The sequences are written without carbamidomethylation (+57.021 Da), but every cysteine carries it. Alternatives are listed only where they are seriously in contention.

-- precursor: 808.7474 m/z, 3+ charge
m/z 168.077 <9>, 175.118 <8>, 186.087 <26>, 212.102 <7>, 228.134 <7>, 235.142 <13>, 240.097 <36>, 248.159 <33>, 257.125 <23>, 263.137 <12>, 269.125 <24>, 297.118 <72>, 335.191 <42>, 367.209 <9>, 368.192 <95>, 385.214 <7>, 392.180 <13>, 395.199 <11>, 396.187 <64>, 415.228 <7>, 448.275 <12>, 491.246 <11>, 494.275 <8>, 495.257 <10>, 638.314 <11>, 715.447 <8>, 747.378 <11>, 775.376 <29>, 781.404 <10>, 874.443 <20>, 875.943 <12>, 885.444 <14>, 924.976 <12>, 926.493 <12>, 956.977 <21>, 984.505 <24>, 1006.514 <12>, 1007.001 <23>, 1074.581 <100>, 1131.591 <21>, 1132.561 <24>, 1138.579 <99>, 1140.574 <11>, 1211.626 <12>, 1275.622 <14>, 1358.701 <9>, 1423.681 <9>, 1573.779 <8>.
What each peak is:
248.159	y2 +TK
335.191	y3 +S
448.275	y4 +L
926.493	y8
1138.579	y10 +PD
1275.622	y11 +H
638.314	y11^2
956.977	y16^2
1006.514	y17^2 +V
186.087	b2 +QG
257.125	b3 +A
1074.581	y10-CH4SO
1358.701	y12-CH4SO
924.976	y16-CH4SO^2
168.077	b2-H2O
240.097	b3-NH3
297.118	b4-NH3
395.199	b5-H2O
396.187	b5-NH3
494.275	b6-H2O
495.257	b6-NH3
885.444	b9-H2O
984.505	b10-H2O
1131.591	b11-H2O
1132.561	b11-NH3
228.134	int(AGV)
235.142	int(VY-CO)
263.137	int(VY)
392.180	int(YLD)
491.246	int(VYLD)
Suggested sequence: QGAGVVYLDVFHPDIM[+15.9949]AFLSTK [90%]
Precursor error: +0.4 ppm
Bond coverage: 10 of 21
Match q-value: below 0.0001
Taxon: Streptococcus mutans
Neutral mass: 2423.220 Da
Order not shown by the fragments: Q1-G2, G4-V5, Y7-F11, P13-D14, I15-F18, T21-K22

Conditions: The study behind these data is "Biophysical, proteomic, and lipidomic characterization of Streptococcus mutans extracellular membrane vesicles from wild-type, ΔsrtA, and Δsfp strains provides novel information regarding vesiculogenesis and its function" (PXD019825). The sample was obtained from Streptococcus mutans serotype C. Recorded for this sample: material: cytoplasmic membrane; medium: Terleckyj defined medium; genotype: srtA deletion. Peptides were produced with trypsin as the protease. MS used: Q Exactive HF.